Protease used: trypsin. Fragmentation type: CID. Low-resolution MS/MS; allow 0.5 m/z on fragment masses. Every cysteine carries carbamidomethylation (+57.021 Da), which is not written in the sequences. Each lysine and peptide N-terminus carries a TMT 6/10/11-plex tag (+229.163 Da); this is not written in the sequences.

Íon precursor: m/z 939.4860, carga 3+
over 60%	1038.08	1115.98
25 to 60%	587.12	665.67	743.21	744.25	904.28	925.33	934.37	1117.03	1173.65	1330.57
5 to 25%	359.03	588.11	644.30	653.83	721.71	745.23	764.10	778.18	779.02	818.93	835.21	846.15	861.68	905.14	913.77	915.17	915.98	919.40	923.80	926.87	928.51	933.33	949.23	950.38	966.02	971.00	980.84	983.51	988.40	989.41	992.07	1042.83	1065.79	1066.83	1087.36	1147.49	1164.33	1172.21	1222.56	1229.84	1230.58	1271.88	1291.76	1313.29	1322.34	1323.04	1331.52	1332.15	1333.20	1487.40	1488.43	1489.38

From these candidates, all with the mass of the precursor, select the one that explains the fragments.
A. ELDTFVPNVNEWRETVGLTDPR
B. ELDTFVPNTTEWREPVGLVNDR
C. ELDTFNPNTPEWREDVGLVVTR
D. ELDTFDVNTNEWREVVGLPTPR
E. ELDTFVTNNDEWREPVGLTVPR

Option C.

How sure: confident
Peak labels:
  359.03 b1
  587.12 y5 or b3
  644.30 y6
  665.67 y11^2
  743.21 y7
  778.18 y13^2
  835.21 b5
  915.17 b13^2
  925.33 y16-H2O^2
  933.33 prec-H2O^3
  934.37 y16^2
  949.23 b6
  1115.98 y19^2 or b17^2
  1172.21 b18^2
  1229.84 y21^2
  1487.40 b11
  1488.43 b11 M+1